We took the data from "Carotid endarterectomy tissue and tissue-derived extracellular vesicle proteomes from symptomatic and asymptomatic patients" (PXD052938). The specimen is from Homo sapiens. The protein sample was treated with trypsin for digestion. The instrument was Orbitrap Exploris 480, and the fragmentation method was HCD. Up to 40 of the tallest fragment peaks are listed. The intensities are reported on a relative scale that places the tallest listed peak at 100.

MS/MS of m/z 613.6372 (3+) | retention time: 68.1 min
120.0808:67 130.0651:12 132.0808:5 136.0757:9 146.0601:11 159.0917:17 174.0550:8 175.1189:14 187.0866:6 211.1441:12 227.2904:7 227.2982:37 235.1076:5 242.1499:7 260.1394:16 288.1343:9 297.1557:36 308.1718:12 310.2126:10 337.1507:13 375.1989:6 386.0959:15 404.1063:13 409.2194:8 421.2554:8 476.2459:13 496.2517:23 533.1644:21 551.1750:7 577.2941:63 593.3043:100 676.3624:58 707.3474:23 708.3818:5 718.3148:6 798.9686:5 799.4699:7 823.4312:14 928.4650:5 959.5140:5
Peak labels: none
Assignment: unidentified
Measured neutral mass: 1837.890 Da